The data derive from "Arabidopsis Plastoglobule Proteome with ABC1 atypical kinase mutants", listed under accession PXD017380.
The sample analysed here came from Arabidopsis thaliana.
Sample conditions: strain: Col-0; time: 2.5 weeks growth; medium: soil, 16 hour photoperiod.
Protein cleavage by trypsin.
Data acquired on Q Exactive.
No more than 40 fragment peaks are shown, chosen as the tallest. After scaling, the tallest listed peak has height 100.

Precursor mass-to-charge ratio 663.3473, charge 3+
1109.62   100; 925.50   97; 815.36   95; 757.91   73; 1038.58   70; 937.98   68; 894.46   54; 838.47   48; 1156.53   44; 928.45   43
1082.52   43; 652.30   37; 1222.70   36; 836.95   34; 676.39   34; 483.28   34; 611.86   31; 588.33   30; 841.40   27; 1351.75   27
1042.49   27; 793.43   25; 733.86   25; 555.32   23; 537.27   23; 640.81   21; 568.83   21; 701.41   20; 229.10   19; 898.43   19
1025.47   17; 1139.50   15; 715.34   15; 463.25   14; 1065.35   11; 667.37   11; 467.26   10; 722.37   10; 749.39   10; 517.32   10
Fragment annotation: 463.25 -> y7(2+) | 555.32 -> y9(2+) | 588.33 -> y4 | 611.86 -> y10(2+) | 667.37 -> y11-H2O(2+) | 676.39 -> y11(2+) | 701.41 -> y5 | 749.39 -> y12-NH3(2+) | 757.91 -> y12(2+) | 793.43 -> b14(2+) | 836.95 -> y14(2+) | 838.47 -> y6 | 894.46 -> y15(2+) | 925.50 -> y7 | 937.98 -> y16(2+) | 1038.58 -> y8 | 1109.62 -> y9 | 1222.70 -> y10 | 1351.75 -> y11
Peptide candidates: {"LSDSAYEIALSHIK(+57.02)NNR": "fair"}
Neutral mass: 1987.020 Da